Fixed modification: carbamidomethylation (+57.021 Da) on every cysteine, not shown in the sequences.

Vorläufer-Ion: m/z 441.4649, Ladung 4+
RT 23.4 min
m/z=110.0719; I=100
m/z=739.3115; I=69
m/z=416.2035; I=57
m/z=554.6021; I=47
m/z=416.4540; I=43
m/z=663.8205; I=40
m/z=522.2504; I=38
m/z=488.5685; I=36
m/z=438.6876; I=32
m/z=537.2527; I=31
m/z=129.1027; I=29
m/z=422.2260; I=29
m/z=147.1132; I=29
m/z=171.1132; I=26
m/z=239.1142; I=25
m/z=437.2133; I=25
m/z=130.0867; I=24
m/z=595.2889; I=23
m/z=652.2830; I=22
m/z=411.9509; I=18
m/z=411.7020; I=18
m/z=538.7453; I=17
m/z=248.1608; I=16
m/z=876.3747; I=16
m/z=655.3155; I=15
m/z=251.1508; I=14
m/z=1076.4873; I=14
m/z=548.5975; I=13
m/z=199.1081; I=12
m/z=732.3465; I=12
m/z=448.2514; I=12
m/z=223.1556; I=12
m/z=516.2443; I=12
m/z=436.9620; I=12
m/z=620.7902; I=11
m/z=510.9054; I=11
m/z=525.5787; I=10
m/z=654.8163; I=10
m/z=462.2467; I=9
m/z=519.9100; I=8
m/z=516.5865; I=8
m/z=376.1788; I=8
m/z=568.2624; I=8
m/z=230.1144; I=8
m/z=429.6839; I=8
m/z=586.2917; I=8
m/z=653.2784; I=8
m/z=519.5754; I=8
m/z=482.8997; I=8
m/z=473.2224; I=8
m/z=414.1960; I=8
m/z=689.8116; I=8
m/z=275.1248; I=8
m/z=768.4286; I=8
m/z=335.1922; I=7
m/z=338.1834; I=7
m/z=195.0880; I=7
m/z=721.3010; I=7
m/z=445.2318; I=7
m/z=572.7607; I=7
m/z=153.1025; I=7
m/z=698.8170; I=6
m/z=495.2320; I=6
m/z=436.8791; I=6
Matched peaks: 147.1132 = y1; 248.1608 = y2; 335.1922 = y3; 422.2260 = y4; 537.2527 = y5; 652.2830 = y6; 739.3115 = y7; 876.3747 = y8; 438.6876 = y8(2+); 495.2320 = y9(2+); 1076.4873 = y10; 538.7453 = y10(2+); 595.2889 = y11(2+); 663.8205 = y12(2+); 732.3465 = y13(2+); 488.5685 = y13(3+); 522.2504 = y14(3+); 554.6021 = y15(3+); 416.2035 = y15(4+); 199.1081 = b2; 437.2133 = b4; 129.1027 = y1-H2O; 130.0867 = y1-NH3; 721.3010 = y7-H2O; 429.6839 = y8-H2O(2+); 654.8163 = y12-H2O(2+); 171.1132 = a2; 436.9620 = prec-H2O(4+); 223.1556 = int(HL-CO); 239.1142 = int(TH); 251.1508 = int(HL); 275.1248 = int(HH); 338.1834 = int(HLS); 110.0719 = immonium H; 416.4540 = y15(4+) iso1; 655.3155 = y12-H2O(2+) iso1
Sequence: TPTHHLSLHSDDSSTK
Certainty: very high, 99%
Modifications: none; Molecular formula: C73H115N23O28; Calculated monoisotopic mass: 1761.8282 Da; Precursor mass error: +1.3 ppm; Share of listed intensity explained: 78%; Backbone bonds with an ion: 15 of 15; Protein match: Cerebral cavernous malformations 2 protein (CCM2, Q9BSQ5); Residues: 239-254; Measured neutral mass: 1761.830 Da; Order not fixed by the main ion series: none

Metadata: organism=Homo sapiens. How were the ions fragmented? By HCD.